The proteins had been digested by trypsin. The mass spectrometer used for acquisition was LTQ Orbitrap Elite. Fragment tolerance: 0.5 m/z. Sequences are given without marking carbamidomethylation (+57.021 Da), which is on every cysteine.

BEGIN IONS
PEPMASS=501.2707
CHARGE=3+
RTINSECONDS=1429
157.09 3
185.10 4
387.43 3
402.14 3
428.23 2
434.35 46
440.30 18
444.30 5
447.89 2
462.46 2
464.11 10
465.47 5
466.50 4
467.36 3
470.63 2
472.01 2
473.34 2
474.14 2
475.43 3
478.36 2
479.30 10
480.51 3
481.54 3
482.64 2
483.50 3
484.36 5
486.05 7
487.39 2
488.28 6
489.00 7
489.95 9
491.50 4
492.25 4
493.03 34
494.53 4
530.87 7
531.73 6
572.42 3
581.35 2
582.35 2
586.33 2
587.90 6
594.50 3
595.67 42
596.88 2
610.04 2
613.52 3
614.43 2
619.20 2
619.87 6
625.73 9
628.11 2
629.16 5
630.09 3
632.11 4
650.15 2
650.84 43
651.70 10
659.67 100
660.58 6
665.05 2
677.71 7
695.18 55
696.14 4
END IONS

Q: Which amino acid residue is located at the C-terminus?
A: Arginine (R)

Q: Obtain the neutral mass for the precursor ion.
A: 1500.790 Da. Working: subtract the proton mass 1.00728 from the m/z, then multiply by 3.

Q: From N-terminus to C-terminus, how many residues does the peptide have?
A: Its length is 12 residues.

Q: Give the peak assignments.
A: 659.67: y10++, 695.18: y11++, 595.67: y9++, 440.30: y10+++, 444.30: y3+, 185.10: b2+, 572.42: y4+

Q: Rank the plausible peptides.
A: LAQEEETEKLRR (prob. 99%)

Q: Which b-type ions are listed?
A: b2.

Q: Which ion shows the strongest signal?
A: Assignment for m/z 659.67: y10++, i.e. the last 10 residues (QEEETEKLRR), charge 2+.

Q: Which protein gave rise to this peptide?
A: Ankyrin repeat domain-containing protein 2 (Ankrd2, Q9WV06), residues 18 to 29.